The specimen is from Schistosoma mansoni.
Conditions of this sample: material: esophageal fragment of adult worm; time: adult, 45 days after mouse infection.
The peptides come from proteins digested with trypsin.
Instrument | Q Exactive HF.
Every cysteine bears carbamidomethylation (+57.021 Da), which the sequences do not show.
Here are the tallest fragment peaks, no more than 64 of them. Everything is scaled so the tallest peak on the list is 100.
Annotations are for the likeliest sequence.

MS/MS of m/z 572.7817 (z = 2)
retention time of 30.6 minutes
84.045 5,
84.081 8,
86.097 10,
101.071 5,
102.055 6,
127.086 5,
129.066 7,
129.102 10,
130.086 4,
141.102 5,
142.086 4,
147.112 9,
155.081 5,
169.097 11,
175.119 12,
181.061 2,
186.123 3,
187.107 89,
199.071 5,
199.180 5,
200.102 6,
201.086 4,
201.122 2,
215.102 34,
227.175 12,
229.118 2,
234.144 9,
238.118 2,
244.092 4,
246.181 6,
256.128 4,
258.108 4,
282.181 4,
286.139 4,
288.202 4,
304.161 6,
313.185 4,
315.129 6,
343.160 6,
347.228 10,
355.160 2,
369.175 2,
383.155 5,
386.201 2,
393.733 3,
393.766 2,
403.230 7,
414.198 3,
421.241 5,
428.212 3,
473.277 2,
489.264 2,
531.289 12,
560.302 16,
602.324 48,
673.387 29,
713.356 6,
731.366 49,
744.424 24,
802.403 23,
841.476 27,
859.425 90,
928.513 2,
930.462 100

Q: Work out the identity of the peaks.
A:
175.12	y1
304.16	y2
403.23	y3
531.29	y4
602.32	y5
731.37	y6
802.40	y7
859.43	y8
930.46	y9
215.10	b2
286.14	b3
343.16	b4
414.20	b5
386.20	y3-NH3
713.36	y6-H2O
187.11	a2
129.07	int. AG
200.10	int. AQ
201.09	int. AE
201.12	int. VE-CO
229.12	int. VE
258.11	int. GAE
428.21	int. EAQV
84.05	imm. E-H2O
101.07	imm. Q
102.06	imm. E

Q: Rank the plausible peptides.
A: DVAGAEAQVER [very strong, 99%]
Looks chimeric with: ESSPALANEVK (2+, m/z 572.80): y1 147.11, y2 246.18, y4 489.26, y5 560.30, y6 673.39, y7 744.42, y8 841.48, y9 928.51